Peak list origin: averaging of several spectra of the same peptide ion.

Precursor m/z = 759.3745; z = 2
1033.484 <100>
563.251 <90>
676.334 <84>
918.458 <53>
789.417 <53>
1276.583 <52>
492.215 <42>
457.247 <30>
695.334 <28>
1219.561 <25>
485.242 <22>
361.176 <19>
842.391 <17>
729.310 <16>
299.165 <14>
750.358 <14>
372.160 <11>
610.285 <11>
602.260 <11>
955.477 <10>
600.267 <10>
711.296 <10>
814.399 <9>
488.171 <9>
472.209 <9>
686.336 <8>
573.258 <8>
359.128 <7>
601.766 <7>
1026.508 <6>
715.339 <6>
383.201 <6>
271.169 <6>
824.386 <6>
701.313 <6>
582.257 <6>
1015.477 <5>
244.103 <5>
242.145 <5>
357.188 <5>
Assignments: 1033.484 y9; 563.251 y5; 676.334 y6; 918.458 y8; 789.417 y7; 1276.583 y11; 492.215 y4; 457.247 a5; 695.334 y12^2+; 1219.561 y10; 485.242 b5; 361.176 y3; 842.391 b8; 729.310 b7; 299.165 b4; 750.358 precursor-H2O^2+; 610.285 y10^2+; 955.477 b9; 600.267 b6; 711.296 b7-H2O; 814.399 a8; 488.171 int. GWDE; 472.209 int. IGWD; 686.336 y12-H2O^2+; 359.128 int. GWD; 601.766 y10-NH3^2+; 1026.508 b10; 271.169 a4; 824.386 b8-H2O; 701.313 a7; 582.257 b6-H2O; 1015.477 y9-H2O; 244.103 int. GW; 242.145 b3; 357.188 int. IGW
Top candidate: GAIGWDELLAMADR
Estimated confidence: 99%
Close rivals: n/a
Modifications: none | Elemental formula: C66H104N18O21S | Theoretical neutral mass: 1516.7344 Da | Intensity explained: 95% | Bonds covered: 10 of 13 | Order not fixed by the main ion series: G1-A2, A12-R14

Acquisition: Sample source (organism): Zea mays. These are CID spectra.